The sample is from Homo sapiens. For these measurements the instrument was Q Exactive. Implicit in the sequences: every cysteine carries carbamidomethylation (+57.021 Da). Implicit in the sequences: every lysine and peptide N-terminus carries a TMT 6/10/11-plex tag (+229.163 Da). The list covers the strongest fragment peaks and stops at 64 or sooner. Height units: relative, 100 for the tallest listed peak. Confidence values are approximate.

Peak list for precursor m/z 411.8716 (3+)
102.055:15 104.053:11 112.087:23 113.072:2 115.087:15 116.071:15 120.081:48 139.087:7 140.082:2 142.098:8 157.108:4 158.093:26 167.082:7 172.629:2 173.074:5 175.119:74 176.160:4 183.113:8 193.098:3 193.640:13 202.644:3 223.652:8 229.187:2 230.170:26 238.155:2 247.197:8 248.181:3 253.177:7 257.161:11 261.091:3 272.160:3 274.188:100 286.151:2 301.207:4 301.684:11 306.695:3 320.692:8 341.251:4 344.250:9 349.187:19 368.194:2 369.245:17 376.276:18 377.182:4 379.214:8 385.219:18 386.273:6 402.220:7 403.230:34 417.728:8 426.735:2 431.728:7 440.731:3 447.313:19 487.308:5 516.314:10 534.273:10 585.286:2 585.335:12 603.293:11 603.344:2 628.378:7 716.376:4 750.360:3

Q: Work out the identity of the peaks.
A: 175.119 -> y1, 274.188 -> y2, 403.230 -> y3, 534.273 -> y4, 386.273 -> b1, 193.640 -> b1^2+, 157.108 -> y1-H2O, 158.093 -> y1-NH3, 257.161 -> y2-NH3, 385.219 -> y3-H2O, 603.293 -> y5-H3PO4, 750.360 -> y6-H3PO4, 516.314 -> b2-NH3, 301.684 -> b3-H3PO4^2+, 431.728 -> b5-H3PO4^2+, 379.214 -> prec-H3PO4^3+, 261.091 -> internal ME, 102.055 -> E immonium, 104.053 -> M immonium, 112.087 -> R-NH3 immonium, 120.081 -> F immonium, 230.170 -> intact tag

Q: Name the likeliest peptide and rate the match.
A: RFS[Phospho]MEVR
Certainty: firm, 99%
Other possibilities: none

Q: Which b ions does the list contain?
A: b1.

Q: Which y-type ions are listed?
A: y1, y2, y3 and y4.